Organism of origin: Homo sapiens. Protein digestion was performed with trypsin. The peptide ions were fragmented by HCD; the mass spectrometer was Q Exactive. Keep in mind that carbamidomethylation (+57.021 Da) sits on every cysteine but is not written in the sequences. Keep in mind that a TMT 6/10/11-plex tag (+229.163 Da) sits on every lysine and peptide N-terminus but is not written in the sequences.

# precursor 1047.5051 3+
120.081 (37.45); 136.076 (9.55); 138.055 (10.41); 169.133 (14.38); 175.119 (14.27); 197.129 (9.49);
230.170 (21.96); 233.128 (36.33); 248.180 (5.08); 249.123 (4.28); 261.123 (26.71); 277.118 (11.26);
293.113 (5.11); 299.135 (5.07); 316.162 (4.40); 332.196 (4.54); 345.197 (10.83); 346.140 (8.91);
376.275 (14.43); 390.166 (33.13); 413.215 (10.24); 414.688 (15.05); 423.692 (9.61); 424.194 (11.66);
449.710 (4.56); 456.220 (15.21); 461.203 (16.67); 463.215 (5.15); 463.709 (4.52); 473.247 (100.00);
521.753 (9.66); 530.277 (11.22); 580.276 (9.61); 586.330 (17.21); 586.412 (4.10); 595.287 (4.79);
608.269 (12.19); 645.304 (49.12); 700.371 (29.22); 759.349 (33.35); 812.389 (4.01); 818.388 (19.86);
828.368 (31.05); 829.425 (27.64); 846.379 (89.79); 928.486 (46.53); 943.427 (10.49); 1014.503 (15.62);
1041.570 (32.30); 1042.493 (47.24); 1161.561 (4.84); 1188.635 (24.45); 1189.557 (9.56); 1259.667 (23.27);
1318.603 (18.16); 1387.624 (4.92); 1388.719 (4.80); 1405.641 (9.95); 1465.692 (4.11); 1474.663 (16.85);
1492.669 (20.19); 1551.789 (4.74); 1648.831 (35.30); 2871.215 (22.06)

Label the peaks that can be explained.
175.12 is y1 +R, 473.25 is y5, 586.33 is y6 +L, 700.37 is y7 +N, 829.43 is y8 +E, 928.49 is y9 +V, 1041.57 is y10 +I, 1188.64 is y11 +F, 1259.67 is y12 +A, 1388.72 is y13 +E, 1551.79 is y14 +Y, 1648.83 is y15 +P, 345.20 is b1 +D, 530.28 is b3 +AN, 645.30 is b4 +D, 759.35 is b5 +N, 846.38 is b6 +S, 943.43 is b7 +P, 1042.49 is b8 +V, 1189.56 is b9 +F, 1318.60 is b10 +E, 1405.64 is b11 +S, 1492.67 is b12 +S, 456.22 is y5-NH3, 812.39 is y8-NH3, 828.37 is b6-H2O, 1387.62 is b11-H2O, 1474.66 is b12-H2O, 818.39 is a6, 1014.50 is a8, 169.13 is int PV-CO, 197.13 is int PV, 233.13 is int PY-CO, 249.12 is int FE-CO, 261.12 is int PY, 277.12 is int FE, 293.11 is int YE, 299.14 is int NSP, 332.20 is int AFI, 390.17 is int PYE, 461.20 is int PYEA, 608.27 is int PYEAF, 120.08 is immonium F, 136.08 is immonium Y, 230.17 is tag ion

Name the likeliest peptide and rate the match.
DANDNSPVFESSPYEAFIVENLPGGSR
Probability: 0.99
Alternative assignments: none

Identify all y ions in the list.
y1, y5, y6, y7, y8, y9, y10, y11, y12, y13, y14 and y15.

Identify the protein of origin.
Protocadherin Fat 1 (FAT1, Q14517), residues 2801 to 2827.